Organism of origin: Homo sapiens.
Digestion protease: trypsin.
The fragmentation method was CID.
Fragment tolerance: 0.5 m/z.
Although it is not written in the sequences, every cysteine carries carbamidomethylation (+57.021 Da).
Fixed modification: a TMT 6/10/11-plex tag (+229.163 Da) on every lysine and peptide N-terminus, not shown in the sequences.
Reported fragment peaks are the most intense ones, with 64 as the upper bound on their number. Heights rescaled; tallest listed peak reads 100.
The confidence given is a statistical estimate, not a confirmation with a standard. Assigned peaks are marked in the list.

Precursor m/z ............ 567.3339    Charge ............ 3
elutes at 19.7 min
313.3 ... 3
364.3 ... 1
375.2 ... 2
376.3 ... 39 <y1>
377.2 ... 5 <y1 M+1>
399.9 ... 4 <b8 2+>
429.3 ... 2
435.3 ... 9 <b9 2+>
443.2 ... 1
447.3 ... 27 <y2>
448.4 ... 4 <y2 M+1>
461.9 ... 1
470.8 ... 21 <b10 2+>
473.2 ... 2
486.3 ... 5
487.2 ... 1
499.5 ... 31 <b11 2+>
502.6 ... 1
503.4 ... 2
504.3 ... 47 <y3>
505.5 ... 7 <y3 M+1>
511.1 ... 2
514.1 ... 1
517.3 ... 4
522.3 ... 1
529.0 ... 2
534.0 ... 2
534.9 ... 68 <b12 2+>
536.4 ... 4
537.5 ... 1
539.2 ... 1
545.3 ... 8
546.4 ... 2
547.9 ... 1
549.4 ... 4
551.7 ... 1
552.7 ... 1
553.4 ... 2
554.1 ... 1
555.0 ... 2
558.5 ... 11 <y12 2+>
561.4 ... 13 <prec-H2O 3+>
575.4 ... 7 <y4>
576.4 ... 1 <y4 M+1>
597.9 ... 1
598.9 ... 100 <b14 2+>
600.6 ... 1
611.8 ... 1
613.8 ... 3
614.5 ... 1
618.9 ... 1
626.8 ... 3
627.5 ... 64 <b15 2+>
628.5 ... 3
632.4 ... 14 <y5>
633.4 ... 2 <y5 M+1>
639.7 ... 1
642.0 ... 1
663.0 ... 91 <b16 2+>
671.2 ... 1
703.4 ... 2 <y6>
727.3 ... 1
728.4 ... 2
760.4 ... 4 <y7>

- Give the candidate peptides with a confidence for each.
  AAAAAAAAAAGAGAGAK
Est. probability: 0.99
Close rivals: none found

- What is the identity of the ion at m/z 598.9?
  m/z 598.9: b14 2+, the first 14 residues (AAAAAAAAAAGAGA), charge 2+.

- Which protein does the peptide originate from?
  Solute carrier family 12 member 2 (SLC12A2, P55011), residues 98 to 114.